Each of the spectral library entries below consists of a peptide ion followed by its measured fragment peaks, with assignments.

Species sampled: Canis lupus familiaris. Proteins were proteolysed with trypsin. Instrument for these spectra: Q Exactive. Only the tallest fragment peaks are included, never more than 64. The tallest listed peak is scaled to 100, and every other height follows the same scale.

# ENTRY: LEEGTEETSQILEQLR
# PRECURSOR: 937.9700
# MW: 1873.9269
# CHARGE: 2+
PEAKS
141.07 / 5 <int. GT-H2O>
158.09 / 4 <y1-NH3>
159.08 / 5 <int. GT>
169.06 / 7 <int. EG-H2O>
175.12 / 24 <y1>
187.07 / 7 <int. EG>
213.09 / 7 <int. TE-H2O>
215.14 / 50 <a2>
216.10 / 5 <int. SQ>
231.10 / 9 <int. TE>
241.08 / 16 <int. EE-H2O>
242.11 / 5
243.13 / 59 <b2>
252.10 / 8
259.09 / 21 <int. EE>
270.11 / 18 <int. EGT-H2O>
288.12 / 11 <int. EGT>
288.20 / 15 <y2>
298.10 / 7 <int. EEG-H2O>
316.11 / 7 <int. EEG>
342.13 / 7 <int. TEE-H2O>
353.14 / 5
354.17 / 5 <b3-H2O>
360.14 / 7 <int. TEE>
371.15 / 4
372.18 / 11 <b3>
381.14 / 31
399.15 / 23
399.23 / 5 <y3-NH3>
416.26 / 41 <y3>
417.16 / 12 <int. EEGT>
510.18 / 13
512.23 / 8 <b5-H2O>
528.19 / 12
545.30 / 47 <y4>
546.21 / 7
623.27 / 4
629.24 / 5
641.27 / 7 <b6-H2O>
658.39 / 78 <y5>
659.29 / 4 <b6>
771.47 / 52 <y6>
790.34 / 5
871.37 / 4 <b8-H2O>
882.50 / 7 <y7-NH3>
899.53 / 30 <y7>
948.41 / 5
969.54 / 7 <y8-NH3>
986.56 / 72 <y8>
1070.59 / 5 <y9-NH3>
1087.61 / 100 <y9>
1090.61 / 6
1198.64 / 12 <y10-H2O>
1216.65 / 81 <y10>
1327.68 / 8 <y11-H2O>
1328.67 / 9 <y11-NH3>
1345.69 / 59 <y11>
1446.74 / 22 <y12>
1485.75 / 5 <y13-H2O>
1486.74 / 6 <y13-NH3>
1503.76 / 48 <y13>
1614.79 / 9 <y14-H2O>
1616.81 / 6
1632.81 / 29 <y14>
Match probability: 0.99

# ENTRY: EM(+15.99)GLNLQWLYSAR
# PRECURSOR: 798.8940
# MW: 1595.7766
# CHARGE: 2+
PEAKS
120.08 / 11
129.10 / 9
136.08 / 17 <immonium Y>
143.12 / 13 <int. GL-CO>
158.09 / 9 <y1-NH3>
159.09 / 8 <immonium W>
159.11 / 23
167.08 / 16
171.11 / 8 <int. GL>
175.12 / 38 <y1>
178.05 / 10
183.15 / 9
185.09 / 10
187.11 / 18
195.08 / 28
196.06 / 36
209.09 / 10
213.09 / 23 <b2-CH4SO>
228.13 / 9 <int. LN>
233.06 / 8
246.16 / 17 <y2>
252.10 / 16
252.13 / 10
259.07 / 44 <b2-H2O>
261.16 / 12
277.08 / 20 <b2>
285.15 / 18 <int. GLN>
286.14 / 23
316.10 / 100 <b3-H2O>
333.19 / 45 <y3>
334.11 / 13 <b3>
340.19 / 12
356.19 / 8 <int. NLQ>
398.24 / 9 <int. GLNL>
401.18 / 40
419.20 / 8
429.18 / 17 <b4-H2O>
479.23 / 14 <y4-NH3>
496.25 / 68 <y4>
543.22 / 15 <b5-H2O>
544.21 / 13 <b5-NH3>
592.31 / 14 <y5-NH3>
609.33 / 59 <y5>
652.33 / 10
656.30 / 22 <b6-H2O>
659.18 / 8
795.41 / 97 <y6>
822.44 / 10
853.39 / 15
854.41 / 7
893.47 / 14
906.45 / 24 <y7-NH3>
923.47 / 87 <y7>
930.48 / 15
1023.51 / 34
1036.55 / 53 <y8>
1122.58 / 10
1123.58 / 14
1133.58 / 13 <y9-NH3>
1150.60 / 85 <y9>
1161.57 / 8
1263.68 / 8 <y10>
1294.62 / 16
1320.70 / 56 <y11>
Match probability: 0.99